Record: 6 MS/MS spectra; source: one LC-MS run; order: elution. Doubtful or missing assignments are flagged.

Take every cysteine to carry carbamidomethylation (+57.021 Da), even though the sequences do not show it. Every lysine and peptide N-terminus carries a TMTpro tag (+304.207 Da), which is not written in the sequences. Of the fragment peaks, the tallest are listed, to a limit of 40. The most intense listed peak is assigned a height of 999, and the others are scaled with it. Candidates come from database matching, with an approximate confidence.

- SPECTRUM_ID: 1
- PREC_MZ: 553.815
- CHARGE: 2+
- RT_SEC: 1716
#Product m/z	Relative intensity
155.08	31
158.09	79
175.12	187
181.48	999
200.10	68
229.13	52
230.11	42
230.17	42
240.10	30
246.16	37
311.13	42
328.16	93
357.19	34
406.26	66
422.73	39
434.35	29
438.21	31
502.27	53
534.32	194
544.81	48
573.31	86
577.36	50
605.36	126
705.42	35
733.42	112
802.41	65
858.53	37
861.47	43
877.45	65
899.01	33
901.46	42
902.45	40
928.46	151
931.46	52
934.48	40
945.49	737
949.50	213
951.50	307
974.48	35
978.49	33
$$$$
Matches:
* TQAQQAR | 0.99
Share of listed intensity explained: 29% | Bond coverage: 6 of 6 | Measured neutral mass: 1105.615 Da | Order not fixed by the main ion series: none
Labelled peaks: {"y1": 175.12, "y2": 246.16, "y4": 502.27, "y5": 573.31, "b1": 406.26, "b2": 534.32, "b3": 605.36, "b4": 733.42, "b5": 861.47, "y1-NH3": 158.09, "y2-NH3": 229.13, "y3-NH3": 357.19, "a3": 577.36, "a4": 705.42, "p-H2O 2+": 544.81, "internal-QAQ": 328.16}

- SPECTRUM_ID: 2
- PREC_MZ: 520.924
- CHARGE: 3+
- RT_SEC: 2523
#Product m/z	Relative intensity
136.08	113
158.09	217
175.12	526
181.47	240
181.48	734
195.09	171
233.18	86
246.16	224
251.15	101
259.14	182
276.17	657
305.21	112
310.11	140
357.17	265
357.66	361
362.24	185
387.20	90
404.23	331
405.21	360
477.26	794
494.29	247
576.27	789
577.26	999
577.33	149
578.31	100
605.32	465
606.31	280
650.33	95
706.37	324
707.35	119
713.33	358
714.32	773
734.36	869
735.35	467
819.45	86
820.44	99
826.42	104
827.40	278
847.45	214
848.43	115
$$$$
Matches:
* GDQELHGDQ[Deamidated]TR | 0.95
Share of listed intensity explained: 63% | Bond coverage: 9 of 10 | Measured neutral mass: 1559.750 Da | Order not fixed by the main ion series: G7-D8
Labelled peaks: {"y1": 175.12, "y2": 276.17, "y3": 405.21, "y5": 577.26, "y6": 714.32, "y6 2+": 357.66, "y7": 827.40, "b1": 362.24, "b2": 477.26, "b3": 605.32, "b4": 734.36, "b5": 847.45, "y1-NH3": 158.09, "y2-NH3": 259.14, "y3-H2O": 387.20, "a3": 577.33, "a4": 706.37, "a5": 819.45, "internal-HG": 195.09, "internal-LH": 251.15, "internal-HGD": 310.11, "whole tag": 305.21}

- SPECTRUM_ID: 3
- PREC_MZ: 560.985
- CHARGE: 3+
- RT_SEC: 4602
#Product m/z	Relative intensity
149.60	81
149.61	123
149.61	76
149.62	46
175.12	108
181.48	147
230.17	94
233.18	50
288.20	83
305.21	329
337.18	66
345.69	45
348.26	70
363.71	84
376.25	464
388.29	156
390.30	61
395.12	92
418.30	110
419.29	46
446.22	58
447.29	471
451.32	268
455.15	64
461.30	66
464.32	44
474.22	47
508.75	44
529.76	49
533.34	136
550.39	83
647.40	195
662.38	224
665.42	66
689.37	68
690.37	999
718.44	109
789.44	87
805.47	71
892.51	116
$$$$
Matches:
* AANEVSSAD[Dehydrated]VK | 0.75
* AANEVSS[Dehydrated]ADVK | 0.10
Measured neutral mass: 1679.933 Da
Labelled peaks (best match): {"y1": 451.32, "y2": 550.39, "y3": 647.40, "y4": 718.44, "y5": 805.47, "y6": 892.51, "b1": 376.25, "b2": 447.29, "b4": 690.37, "b5": 789.44, "a1": 348.26, "a2": 419.29, "a3": 533.34, "a4": 662.38, "whole tag": 305.21}

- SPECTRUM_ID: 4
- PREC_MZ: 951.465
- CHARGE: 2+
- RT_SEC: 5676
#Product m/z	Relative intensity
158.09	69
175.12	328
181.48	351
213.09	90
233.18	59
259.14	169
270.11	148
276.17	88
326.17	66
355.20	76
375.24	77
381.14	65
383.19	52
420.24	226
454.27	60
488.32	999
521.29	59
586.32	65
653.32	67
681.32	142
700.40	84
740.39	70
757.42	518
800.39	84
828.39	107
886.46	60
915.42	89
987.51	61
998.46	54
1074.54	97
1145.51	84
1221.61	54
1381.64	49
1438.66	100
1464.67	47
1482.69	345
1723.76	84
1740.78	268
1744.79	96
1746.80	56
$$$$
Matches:
* DTCFSTEGPN[Deamidated]LVTR | 0.99
Share of listed intensity explained: 79% | Bond coverage: 12 of 13 | Measured neutral mass: 1900.915 Da | Order not fixed by the main ion series: P9-N10
Labelled peaks: {"y1": 175.12, "y2": 276.17, "y3": 375.24, "y4": 488.32, "y6": 700.40, "y7": 757.42, "y8": 886.46, "y9": 987.51, "y10": 1074.54, "y11": 1221.61, "y12": 1381.64, "y13": 1482.69, "b1": 420.24, "b2": 521.29, "b3": 681.32, "b4": 828.39, "b5": 915.42, "b7": 1145.51, "y1-NH3": 158.09, "y2-NH3": 259.14, "y5-NH3": 586.32, "y7-NH3": 740.39, "y13-H2O": 1464.67, "b6-H2O": 998.46, "a3": 653.32, "a4": 800.39, "internal-PN[Deamidated]": 213.09, "internal-GPN[Deamidated]": 270.11, "internal-PN[Deamidated]L": 326.17, "internal-GPN[Deamidated]L": 383.19}

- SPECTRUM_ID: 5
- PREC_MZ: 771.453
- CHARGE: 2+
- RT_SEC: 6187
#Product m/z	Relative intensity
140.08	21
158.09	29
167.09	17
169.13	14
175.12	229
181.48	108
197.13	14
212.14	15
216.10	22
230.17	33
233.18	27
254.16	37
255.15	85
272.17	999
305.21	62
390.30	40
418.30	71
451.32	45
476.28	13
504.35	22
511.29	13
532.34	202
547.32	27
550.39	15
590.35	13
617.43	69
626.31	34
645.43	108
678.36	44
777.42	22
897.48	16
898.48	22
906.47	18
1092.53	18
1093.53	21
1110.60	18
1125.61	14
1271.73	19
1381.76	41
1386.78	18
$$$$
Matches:
* LNIPVSQVN[Deamidated]PR | 0.95
Share of listed intensity explained: 78% | Bond coverage: 5 of 10 | Measured neutral mass: 1540.891 Da | Order not fixed by the main ion series: P4-N9
Labelled peaks: {"y1": 175.12, "y2": 272.17, "y8": 897.48, "b1": 418.30, "b2": 532.34, "b3": 645.43, "y1-NH3": 158.09, "y2-H2O": 254.16, "y2-NH3": 255.15, "a1": 390.30, "a2": 504.35, "a3": 617.43, "internal-PV-CO": 169.13, "internal-PV": 197.13, "internal-SQ": 216.10, "internal-PVSQV": 511.29, "internal-PVSQVN[Deamidated]": 626.31, "whole tag": 305.21}

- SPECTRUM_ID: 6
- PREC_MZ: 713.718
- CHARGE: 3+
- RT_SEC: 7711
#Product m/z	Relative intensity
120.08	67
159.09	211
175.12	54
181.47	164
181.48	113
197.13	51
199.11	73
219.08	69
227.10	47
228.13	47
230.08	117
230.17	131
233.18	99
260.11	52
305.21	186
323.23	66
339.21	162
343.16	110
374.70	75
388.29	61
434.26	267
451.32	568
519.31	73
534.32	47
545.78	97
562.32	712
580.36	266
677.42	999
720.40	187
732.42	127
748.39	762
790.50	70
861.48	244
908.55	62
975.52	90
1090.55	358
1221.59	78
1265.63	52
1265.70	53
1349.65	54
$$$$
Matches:
* EQWLNN[Deamidated]MQIPEK | 0.98
Share of listed intensity explained: 80% | Bond coverage: 11 of 11 | Measured neutral mass: 2138.132 Da | Order not fixed by the main ion series: none
Labelled peaks: {"y1": 451.32, "y2": 580.36, "y3": 677.42, "y3 2+": 339.21, "y4": 790.50, "b1": 434.26, "b2": 562.32, "b3": 748.39, "b4": 861.48, "b5": 975.52, "b6": 1090.55, "b7": 1221.59, "b8": 1349.65, "a2": 534.32, "a3": 720.40, "internal-PE-CO": 199.11, "internal-PE": 227.10, "internal-LN": 228.13, "internal-NN[Deamidated]": 230.08, "internal-MQ": 260.11, "internal-LNN[Deamidated]": 343.16, "imm. W": 159.09, "whole tag": 305.21}

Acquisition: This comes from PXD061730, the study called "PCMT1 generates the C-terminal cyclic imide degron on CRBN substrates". Organisms in this study: Homo sapiens and Mus musculus. Recorded for this sample: run type: fraction series; material: hippocampus; tmt channels: wild type and Crbn knockout mice (4 each); fraction: 14. Proteins were cut into peptides with trypsin. For these measurements the instrument was Orbitrap Eclipse and fragmentation was done by HCD.